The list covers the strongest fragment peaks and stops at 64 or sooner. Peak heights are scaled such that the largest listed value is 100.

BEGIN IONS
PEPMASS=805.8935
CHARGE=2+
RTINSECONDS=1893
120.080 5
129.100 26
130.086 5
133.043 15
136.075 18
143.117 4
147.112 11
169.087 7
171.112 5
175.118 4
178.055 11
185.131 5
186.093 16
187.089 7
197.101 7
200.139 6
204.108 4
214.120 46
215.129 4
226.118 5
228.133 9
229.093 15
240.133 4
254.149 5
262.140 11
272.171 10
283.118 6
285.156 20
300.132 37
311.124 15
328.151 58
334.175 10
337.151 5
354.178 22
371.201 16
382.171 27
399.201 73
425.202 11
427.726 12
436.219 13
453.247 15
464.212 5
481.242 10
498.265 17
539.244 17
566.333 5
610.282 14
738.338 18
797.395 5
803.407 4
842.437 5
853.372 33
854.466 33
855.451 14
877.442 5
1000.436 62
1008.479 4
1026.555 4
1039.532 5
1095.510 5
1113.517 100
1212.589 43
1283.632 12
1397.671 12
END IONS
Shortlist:
1. VNNAVLFDQANYDK	99%
Modifications: none; Formula: C71H107N19O24; Precursor error: -0.7 ppm; Bonds covered: 12 of 13; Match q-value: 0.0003; Residues whose order the peaks leave open: V1-N2
Peak annotations:
  147.112 y1
  262.140 y2
  425.202 y3
  539.244 y4
  610.282 y5
  738.338 y6
  853.372 y7
  1000.436 y8
  1113.517 y9
  1212.589 y10
  1283.632 y11
  1397.671 y12
  214.120 b2
  399.201 b4
  498.265 b5
  130.086 y1-NH3
  1095.510 y9-H2O
  382.171 b4-NH3
  481.242 b5-NH3
  855.451 b8-H2O
  371.201 a4
  797.395 precursor-NH3(2+)
  143.117 internal AV-CO
  171.112 internal AV
  229.093 internal NN
  285.156 internal NAV
  300.132 internal NNA
  120.080 imm(F)
  136.075 imm(Y)

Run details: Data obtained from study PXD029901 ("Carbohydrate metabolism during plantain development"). Sampled organism(s): Musa AAB Group. Sample conditions: material: fruit pulp; extract: phenol extraction, ammonium acetate precipitation, tryptic digest. Digestion protease: trypsin. The mass spectrometer used for acquisition was Q Exactive.